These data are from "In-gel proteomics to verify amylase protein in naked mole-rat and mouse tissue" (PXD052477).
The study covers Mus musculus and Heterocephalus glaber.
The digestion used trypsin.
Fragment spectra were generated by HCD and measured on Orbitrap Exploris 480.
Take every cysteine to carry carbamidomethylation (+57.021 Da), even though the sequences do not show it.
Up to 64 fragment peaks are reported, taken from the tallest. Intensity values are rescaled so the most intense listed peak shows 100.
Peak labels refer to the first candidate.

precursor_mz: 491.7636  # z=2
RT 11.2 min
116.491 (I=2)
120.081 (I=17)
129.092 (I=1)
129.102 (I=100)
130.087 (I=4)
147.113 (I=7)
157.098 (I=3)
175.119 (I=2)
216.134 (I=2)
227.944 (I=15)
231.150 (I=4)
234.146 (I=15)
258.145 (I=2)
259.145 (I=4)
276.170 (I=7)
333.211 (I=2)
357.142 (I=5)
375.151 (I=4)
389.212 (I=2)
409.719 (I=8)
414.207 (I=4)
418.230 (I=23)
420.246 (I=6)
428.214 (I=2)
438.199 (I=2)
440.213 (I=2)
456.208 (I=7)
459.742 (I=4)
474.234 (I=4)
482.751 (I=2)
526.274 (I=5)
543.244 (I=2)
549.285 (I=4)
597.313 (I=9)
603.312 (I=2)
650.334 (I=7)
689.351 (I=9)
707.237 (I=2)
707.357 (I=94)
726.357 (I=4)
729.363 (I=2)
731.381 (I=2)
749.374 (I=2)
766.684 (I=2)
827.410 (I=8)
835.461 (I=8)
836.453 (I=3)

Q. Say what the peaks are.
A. 129.10 y1-H2O+, 707.36 y7+, 418.23 y8++, 120.08 imm. F, 234.15 y2+, 689.35 y7-H2O+, 835.46 y8+, 409.72 y8-NH3++, 650.33 y6+, 276.17 b2+, 147.11 y1+, 420.25 y4+, 549.29 y5+, 130.09 y1-NH3+, 375.15 GTES internal, 259.15 b2-NH3+, 216.13 y2-H2O+, 749.37 b7+, 333.21 y3+, 482.75 p-H2O++, 731.38 b7-H2O+

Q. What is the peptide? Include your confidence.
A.
1) FKGTESVSK - 0.99
Likely co-fragmented peptide: GVTEAHVDR/2 at m/z 492.25, with 157.10 b2+, 175.12 y1+, 258.15 b3+, 389.21 y3+, 526.27 y4+, 597.31 y5+, 726.36 y6+